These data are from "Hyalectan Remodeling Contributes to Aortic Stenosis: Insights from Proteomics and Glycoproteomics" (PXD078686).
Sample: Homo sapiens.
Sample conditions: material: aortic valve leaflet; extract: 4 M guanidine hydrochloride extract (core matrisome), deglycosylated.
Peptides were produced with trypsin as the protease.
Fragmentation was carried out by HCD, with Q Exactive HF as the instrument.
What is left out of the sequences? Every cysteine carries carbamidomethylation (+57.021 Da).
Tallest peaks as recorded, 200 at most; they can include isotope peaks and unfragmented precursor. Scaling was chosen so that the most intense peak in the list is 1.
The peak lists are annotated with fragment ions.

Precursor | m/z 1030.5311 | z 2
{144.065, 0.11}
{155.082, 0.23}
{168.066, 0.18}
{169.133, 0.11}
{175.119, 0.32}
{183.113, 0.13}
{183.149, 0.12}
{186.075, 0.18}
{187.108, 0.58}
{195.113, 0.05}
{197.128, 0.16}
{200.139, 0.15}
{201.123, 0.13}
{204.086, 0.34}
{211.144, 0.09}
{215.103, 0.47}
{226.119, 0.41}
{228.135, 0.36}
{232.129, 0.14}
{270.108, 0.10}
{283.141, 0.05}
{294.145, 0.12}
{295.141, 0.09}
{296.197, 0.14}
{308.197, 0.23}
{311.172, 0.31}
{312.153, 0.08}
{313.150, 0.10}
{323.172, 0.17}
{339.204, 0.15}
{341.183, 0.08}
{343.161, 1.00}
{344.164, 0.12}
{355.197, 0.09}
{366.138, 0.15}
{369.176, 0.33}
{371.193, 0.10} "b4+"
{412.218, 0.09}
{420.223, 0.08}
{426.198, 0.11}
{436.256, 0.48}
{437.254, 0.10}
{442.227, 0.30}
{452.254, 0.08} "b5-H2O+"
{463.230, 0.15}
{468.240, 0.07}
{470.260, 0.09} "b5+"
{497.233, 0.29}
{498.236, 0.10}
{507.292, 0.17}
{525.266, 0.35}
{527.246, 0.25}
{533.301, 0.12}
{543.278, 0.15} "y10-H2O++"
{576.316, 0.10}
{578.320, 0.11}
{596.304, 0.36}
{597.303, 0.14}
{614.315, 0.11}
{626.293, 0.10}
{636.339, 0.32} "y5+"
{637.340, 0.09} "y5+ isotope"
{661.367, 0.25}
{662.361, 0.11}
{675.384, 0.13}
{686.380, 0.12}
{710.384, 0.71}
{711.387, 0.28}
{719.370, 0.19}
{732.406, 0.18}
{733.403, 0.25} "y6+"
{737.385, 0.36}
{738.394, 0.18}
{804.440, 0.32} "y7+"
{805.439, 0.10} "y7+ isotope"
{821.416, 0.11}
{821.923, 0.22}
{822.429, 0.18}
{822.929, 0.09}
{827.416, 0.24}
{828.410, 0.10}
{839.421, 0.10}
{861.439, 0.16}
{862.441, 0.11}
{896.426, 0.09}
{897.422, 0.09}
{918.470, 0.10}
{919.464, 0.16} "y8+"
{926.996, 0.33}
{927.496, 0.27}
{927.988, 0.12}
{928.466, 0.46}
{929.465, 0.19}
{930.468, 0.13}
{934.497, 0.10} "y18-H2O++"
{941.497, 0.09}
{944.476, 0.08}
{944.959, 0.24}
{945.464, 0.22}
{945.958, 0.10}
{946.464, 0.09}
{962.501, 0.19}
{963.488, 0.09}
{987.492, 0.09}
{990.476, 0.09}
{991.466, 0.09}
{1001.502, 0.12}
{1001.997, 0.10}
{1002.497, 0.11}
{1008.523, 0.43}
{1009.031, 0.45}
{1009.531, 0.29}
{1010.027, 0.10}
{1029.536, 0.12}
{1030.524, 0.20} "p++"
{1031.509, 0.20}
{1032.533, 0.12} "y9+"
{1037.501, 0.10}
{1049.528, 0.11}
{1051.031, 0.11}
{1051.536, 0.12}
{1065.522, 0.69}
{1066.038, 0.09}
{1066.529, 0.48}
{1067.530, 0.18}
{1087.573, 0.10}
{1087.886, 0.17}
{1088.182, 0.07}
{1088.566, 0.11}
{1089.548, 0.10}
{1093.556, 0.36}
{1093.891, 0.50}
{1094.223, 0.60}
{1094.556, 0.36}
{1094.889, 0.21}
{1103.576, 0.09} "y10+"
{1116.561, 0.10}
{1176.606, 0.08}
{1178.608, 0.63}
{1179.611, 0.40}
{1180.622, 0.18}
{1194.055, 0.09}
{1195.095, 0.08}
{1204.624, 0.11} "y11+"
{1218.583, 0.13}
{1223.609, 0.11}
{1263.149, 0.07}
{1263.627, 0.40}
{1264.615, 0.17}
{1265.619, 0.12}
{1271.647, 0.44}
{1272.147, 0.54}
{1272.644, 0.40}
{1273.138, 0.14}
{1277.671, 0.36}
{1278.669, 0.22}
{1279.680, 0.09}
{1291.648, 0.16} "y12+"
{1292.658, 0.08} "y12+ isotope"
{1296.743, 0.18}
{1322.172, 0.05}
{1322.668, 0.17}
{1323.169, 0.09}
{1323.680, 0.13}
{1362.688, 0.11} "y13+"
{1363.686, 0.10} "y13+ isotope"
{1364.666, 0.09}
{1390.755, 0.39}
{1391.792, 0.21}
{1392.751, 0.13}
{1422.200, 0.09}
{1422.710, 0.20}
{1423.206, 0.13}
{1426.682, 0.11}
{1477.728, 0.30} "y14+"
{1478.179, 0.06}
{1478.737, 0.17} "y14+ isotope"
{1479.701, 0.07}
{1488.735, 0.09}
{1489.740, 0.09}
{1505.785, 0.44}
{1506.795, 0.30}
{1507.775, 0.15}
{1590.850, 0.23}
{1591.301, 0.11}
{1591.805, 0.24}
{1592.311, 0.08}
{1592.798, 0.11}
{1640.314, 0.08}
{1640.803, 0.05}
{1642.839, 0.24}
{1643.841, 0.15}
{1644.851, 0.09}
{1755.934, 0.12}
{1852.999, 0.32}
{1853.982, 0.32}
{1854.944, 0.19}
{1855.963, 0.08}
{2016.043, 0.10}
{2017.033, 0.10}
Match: SSPVVIDASTAIDAPSNLRF, probability 85%; another sequence or form, probability 15%
Modifications: none
Molecular formula: C90H146N24O31
Bonds covered: 12 of 19
Measured neutral mass: 2059.048 Da
Residues the ladder does not order: S1-V4, S16-F20